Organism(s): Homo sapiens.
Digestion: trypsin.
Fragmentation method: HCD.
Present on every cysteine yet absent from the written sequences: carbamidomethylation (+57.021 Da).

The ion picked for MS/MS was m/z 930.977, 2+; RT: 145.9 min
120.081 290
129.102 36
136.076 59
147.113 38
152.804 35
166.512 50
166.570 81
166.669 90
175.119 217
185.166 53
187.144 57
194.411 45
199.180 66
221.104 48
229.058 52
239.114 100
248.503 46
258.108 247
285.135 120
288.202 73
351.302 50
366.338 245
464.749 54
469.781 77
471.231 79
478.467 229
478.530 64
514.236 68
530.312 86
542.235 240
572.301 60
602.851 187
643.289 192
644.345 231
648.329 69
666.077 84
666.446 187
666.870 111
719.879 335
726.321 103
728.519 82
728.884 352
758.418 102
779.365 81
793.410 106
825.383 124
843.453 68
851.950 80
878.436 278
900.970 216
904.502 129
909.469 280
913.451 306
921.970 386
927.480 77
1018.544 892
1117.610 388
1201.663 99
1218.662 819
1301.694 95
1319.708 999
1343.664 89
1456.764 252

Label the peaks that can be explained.
175.12 -> y1 | 288.20 -> y2 | 530.31 -> y4 | 644.35 -> y5 | 904.50 -> y7 | 1018.54 -> y8 | 1117.61 -> y9 | 1218.66 -> y10 | 1319.71 -> y11 | 1456.76 -> y12 | 728.88 -> y12(2+) | 851.95 -> y14(2+) | 258.11 -> b2 | 542.24 -> b4 | 643.29 -> b5 | 1301.69 -> y11-18 | 719.88 -> y12-18(2+) | 793.41 -> y13-18(2+) | 843.45 -> y14-17(2+) | 726.32 -> b6-18 | 825.38 -> b7-18 | 921.97 -> p-18(2+) | 221.10 -> int HT-18 | 239.11 -> int HT | 285.14 -> int FH | 120.08 -> Imm-F

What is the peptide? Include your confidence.
[Carbamyl]-DVFHTTVNFINQNLR
Certainty: 0.99

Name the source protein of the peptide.
BH3-interacting domain death agonist (BID, P55957), residues 169 to 183.

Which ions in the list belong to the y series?
y1, y2, y4, y5, y7, y8, y9, y10, y11, y12 and y14.

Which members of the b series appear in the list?
b2, b4 and b5.

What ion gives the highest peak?
At m/z 1319.708 the ion is y11, which denotes the last 11 residues (TTVNFINQNLR), charge 1+.